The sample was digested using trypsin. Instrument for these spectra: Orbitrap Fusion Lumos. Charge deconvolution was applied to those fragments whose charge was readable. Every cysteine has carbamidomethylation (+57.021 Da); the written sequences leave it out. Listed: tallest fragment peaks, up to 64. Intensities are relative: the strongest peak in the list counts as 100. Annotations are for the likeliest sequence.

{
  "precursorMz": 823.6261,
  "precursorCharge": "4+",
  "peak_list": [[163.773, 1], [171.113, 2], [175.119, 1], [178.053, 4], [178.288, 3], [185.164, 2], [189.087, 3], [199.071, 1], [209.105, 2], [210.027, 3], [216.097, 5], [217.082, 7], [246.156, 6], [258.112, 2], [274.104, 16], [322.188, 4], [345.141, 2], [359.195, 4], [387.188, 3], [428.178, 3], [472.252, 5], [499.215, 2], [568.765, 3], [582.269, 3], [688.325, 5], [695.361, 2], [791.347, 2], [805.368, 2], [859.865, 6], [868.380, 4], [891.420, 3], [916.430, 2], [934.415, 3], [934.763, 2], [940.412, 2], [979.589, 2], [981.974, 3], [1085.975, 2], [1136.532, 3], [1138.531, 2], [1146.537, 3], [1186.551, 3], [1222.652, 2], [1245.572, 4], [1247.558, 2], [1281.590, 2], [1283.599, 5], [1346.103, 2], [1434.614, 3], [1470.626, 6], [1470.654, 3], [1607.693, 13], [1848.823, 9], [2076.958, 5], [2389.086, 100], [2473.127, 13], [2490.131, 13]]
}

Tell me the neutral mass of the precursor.
3290.475 Da, found by subtracting 1.00728 from the m/z and multiplying the difference by 4.

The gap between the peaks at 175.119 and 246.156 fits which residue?
They sit 71.037 apart, and that matches alanine (A) (residue mass 71.037).

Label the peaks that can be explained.
m/z 171.113: internal GL
m/z 175.119: y1
m/z 189.087: a2
m/z 199.071: b2-H2O
m/z 216.097: internal SQ
m/z 217.082: b2
m/z 246.156: y2
m/z 274.104: b3
m/z 345.141: internal SQE
m/z 359.195: a4
m/z 387.188: b4
m/z 428.178: internal PSQD
m/z 472.252: y4
m/z 568.765: y10^2
m/z 688.325: y6
m/z 859.865: y15-NH3^2
m/z 868.380: y15^2
m/z 940.412: y8
m/z 1136.532: y10
m/z 1245.572: y22^2
m/z 1346.103: b25^2
m/z 1470.626: y13
m/z 1607.693: y14
m/z 1848.823: y16
m/z 2076.958: y18
m/z 2389.086: y21
m/z 2473.127: y22-NH3
m/z 2490.131: y22

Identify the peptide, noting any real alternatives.
SEGLSQEATPSQDLIQHSCSPVDHSEPEAR
How sure: 0.99